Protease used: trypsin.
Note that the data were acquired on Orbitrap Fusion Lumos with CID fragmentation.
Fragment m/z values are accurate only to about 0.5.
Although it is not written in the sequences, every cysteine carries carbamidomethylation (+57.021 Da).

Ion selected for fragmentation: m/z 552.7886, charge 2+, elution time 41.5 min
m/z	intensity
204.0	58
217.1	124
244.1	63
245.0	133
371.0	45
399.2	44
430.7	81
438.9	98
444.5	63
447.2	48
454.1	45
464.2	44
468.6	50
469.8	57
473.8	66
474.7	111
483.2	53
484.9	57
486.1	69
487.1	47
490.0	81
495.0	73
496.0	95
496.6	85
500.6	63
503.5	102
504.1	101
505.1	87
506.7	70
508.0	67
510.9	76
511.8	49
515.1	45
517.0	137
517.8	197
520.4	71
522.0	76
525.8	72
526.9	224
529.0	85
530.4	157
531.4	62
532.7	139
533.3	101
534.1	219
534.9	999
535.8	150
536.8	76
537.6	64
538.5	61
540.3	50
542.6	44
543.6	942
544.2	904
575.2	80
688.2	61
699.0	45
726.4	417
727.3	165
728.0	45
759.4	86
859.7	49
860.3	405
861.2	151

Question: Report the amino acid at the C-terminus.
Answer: K (lysine).

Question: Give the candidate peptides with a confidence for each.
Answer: IMTAIQNGEK
ID confidence: almost certain, 99%

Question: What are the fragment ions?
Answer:
ion	m/z
y4	447.2
y5	575.2
y6	688.2
y7	759.4
y8	860.3
y8(2+)	430.7
b2	245.0
b5	530.4
b4-H2O	399.2
a2	217.1
p-H2O(2+)	543.6
b5 M+1	531.4
y8 M+1	861.2

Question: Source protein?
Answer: Uncharacterized protein (PIBRA_LOCUS9432, A0A9P0TKD3, Pieris brassicae), residues 95 to 104; number of other genes with the same peptide: 1.

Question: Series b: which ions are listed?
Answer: b2 and b5.

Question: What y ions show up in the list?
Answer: y4, y5, y6, y7 and y8.

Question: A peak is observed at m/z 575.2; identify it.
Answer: The signal at m/z 575.2 is annotated y5: the last 5 residues (QNGEK), charge 1+.